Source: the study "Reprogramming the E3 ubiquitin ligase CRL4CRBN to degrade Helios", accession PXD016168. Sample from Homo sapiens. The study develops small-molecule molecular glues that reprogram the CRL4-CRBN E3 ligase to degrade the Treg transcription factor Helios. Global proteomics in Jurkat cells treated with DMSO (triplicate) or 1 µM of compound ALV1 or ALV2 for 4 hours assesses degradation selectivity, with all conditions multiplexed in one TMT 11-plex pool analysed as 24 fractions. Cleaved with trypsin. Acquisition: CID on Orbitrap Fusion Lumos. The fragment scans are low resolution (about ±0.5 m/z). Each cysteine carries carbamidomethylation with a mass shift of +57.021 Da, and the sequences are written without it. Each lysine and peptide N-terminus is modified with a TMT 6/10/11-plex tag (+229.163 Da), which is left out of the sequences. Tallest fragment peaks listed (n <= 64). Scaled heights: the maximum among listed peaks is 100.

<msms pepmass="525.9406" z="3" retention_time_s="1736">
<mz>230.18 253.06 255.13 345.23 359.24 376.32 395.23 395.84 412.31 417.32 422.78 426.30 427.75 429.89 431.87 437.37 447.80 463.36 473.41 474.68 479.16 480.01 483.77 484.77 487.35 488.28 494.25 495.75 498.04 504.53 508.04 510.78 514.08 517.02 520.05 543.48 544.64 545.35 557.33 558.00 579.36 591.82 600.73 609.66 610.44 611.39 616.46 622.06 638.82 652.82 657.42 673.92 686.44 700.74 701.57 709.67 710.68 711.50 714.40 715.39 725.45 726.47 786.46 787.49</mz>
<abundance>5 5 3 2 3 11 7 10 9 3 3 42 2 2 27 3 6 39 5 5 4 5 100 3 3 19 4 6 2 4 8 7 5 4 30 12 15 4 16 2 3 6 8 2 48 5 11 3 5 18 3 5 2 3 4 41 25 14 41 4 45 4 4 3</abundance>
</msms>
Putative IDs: {"EEPEHDFSK": "99%"}
Modifications: only the fixed ones
Molecular formula: C64[13C]8H108N14[15N]2O23
Calculated mass: 1574.7982 Da
Intensity explained: 60%
Species: Homo sapiens
Neutral mass: 1574.800 Da
Order not fixed by the main ion series: P3-E4
Labelled peaks:
b6++	483.77
y3	610.44
y4	725.45
b5++	426.30
b4	714.40
y2	463.36
precursor-H2O+++	520.05
y5++	431.87
b2	488.28
a3 or b7++	557.33
y7++	544.64
y1	376.32
y3 isotope	611.39
y4 isotope	726.47
b4 isotope	715.39
b1	359.24